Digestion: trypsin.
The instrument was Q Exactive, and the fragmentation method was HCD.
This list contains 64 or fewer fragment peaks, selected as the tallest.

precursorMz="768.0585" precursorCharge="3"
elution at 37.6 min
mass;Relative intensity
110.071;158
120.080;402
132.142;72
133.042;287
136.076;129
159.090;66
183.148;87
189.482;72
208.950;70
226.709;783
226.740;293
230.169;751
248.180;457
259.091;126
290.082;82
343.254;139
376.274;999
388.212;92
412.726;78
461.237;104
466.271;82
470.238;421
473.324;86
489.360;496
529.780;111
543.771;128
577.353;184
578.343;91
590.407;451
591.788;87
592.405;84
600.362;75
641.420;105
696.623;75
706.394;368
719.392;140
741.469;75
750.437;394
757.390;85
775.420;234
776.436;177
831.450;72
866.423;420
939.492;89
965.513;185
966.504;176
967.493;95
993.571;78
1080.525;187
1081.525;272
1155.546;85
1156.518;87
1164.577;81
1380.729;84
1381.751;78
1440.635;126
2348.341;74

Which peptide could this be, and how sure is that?
(tmt)-LSFEC(cam)VDTEEIC(cam)TIK(tmt) (high)

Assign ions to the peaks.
[(376.274, "y1"), (230.169, "intact tag"), (489.360, "y2"), (590.407, "y3"), (866.423, "b5"), (120.080, "immonium F"), (750.437, "y4"), (706.394, "b4"), (133.042, "immonium C(cam)"), (1080.525, "b7"), (577.353, "b3"), (343.254, "b1")]

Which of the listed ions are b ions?
b1, b3, b4, b5 and b7.

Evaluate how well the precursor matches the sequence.
Using the theoretical m/z of 768.0619, one obtains an error of -4.4 ppm.